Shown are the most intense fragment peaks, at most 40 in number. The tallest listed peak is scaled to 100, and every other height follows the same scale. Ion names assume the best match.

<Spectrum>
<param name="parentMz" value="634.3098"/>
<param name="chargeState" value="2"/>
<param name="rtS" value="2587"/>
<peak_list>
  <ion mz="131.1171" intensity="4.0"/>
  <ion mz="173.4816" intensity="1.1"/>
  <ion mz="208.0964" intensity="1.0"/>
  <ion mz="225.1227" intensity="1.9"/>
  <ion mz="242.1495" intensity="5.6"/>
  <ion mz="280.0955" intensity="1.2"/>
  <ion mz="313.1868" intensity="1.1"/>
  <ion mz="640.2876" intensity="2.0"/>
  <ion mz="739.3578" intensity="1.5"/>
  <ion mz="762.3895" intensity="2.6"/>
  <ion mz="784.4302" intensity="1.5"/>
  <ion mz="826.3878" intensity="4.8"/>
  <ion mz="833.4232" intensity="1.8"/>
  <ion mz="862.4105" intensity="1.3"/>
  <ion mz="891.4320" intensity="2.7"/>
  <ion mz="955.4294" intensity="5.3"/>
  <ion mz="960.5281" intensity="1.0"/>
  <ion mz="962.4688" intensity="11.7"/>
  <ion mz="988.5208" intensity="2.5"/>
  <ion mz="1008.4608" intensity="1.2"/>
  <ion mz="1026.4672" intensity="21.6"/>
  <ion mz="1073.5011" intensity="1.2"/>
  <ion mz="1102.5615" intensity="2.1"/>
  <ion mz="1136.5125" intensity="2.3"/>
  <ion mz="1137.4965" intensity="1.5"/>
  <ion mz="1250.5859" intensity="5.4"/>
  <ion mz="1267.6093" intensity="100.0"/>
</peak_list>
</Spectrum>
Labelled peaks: {"y2 +NM(+15.99)": 280.0955, "y5 +RGF": 640.2876, "y6 +V": 739.3578, "y7 +S": 826.3878, "y8 +E": 955.4294, "y9 +A": 1026.4672, "b2 +LQ": 242.1495, "b3 +A": 313.1868, "b7": 784.4302, "b9 +GF": 988.5208, "b10 +N": 1102.5615, "y7-CH4SO": 762.3895, "y8-CH4SO": 891.4320, "y9-CH4SO": 962.4688, "y9-H2O": 1008.4608, "y10-H2O": 1136.5125, "y10-NH3": 1137.4965, "b2-NH3": 225.1227, "a9": 960.5281, "precursor": 1267.6093}
Best hit: LQAESVRGFNM(+15.99) (99%)
Calculated monoisotopic mass: 1266.6027 Da
Mass error: +1.9 ppm
Bond coverage: 8 of 10
Organism: Homo sapiens
Observed mass: 1266.605 Da

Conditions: This one is from Homo sapiens. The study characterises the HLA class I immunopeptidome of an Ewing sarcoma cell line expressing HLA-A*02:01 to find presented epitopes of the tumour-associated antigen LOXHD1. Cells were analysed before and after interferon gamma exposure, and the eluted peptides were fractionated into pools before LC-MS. The sample: run type: fraction series; strain: SK-N-MC expressing HLA-A*02:01; material: cells; health: Ewing sarcoma; treatment: untreated; extract: HLA class I peptides (bb7.2 immunoprecipitation); fraction: 10. Protease digestion: not performed. Measurements were performed with Orbitrap Fusion as the instrument.